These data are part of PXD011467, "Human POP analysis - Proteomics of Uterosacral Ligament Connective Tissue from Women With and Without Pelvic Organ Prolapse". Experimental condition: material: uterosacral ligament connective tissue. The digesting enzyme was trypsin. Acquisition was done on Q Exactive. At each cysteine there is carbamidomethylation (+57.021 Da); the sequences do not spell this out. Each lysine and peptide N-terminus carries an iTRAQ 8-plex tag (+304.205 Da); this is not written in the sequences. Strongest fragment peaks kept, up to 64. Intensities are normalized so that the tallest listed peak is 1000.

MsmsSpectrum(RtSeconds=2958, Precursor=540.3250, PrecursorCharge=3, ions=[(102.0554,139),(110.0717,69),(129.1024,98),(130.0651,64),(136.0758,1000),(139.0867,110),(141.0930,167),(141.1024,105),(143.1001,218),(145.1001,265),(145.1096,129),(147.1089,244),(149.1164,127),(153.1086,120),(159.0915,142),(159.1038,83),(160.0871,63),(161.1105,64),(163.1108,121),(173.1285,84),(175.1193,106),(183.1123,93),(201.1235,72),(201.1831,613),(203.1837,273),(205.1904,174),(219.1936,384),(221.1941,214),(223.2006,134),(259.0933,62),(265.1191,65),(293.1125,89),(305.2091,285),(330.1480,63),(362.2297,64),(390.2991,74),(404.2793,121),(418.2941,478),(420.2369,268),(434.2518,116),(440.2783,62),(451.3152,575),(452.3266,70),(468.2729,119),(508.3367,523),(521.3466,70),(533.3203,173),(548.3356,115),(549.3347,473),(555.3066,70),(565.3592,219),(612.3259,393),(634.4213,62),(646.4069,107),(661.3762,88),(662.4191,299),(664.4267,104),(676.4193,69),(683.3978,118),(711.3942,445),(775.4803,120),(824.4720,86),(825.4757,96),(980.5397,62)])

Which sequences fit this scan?
YSGVLSSIGK
Match probability: 0.99

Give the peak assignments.
y1 451.3152
y2 508.3367
b1 468.2729
b2 555.3066
b3 612.3259
b4 711.3942
b5 824.4720
a1 440.2783
a4 683.3978
Imm-Y 136.0758
tag ion 305.2091

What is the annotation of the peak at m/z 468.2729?
For m/z 468.2729, the assignment is b1: the first residue (Y), charge 1+.